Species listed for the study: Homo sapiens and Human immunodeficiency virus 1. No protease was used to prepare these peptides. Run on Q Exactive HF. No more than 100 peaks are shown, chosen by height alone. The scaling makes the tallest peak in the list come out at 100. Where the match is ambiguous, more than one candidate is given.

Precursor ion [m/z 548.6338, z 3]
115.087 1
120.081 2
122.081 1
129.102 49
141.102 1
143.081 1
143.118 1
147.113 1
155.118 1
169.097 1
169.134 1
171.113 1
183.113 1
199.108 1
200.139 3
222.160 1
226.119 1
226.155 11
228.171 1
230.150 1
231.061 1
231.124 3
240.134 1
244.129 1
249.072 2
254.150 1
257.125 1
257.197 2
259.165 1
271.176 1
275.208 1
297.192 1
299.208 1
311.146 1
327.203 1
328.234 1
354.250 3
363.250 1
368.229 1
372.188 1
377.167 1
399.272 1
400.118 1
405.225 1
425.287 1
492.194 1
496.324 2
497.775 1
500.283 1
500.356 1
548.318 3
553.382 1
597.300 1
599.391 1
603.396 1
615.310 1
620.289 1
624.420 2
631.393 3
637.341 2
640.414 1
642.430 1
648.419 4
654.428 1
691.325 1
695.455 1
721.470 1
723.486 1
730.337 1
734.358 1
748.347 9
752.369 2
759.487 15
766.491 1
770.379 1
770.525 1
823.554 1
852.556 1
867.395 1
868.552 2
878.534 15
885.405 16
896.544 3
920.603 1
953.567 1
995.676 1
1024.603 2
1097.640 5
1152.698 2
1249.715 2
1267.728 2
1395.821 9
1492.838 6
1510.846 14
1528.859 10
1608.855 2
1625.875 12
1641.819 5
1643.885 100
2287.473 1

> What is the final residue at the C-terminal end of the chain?
That is aspartate (D).

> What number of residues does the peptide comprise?
Residue count: 14.

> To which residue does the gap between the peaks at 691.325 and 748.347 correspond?
The match is glycine (G): gap 57.022, residue mass 57.021.

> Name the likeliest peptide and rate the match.
FTRILKHGAKDKDD [0.99]

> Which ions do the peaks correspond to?
249.07 [y2], 377.17 [y3], 492.19 [y4], 620.29 [y5], 691.33 [y6], 748.35 [y7], 885.41 [y8], 405.23 [b3], 631.39 [b5], 759.49 [b6], 896.54 [b7], 953.57 [b8], 1024.60 [b9], 1152.70 [b10], 1267.73 [b11], 1395.82 [b12], 1510.85 [b13], 231.06 [y2-H2O], 730.34 [y7-H2O], 867.40 [y8-H2O], 878.53 [b7-H2O], 1249.72 [b11-H2O], 1492.84 [b13-H2O], 603.40 [a5], 868.55 [a7], 1643.89 [prec], 372.19 [int(GAKD)], 120.08 [F immonium]

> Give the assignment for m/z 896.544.
The m/z 896.544 peak is b7, meaning the first 7 residues (FTRILKH), charge 1+.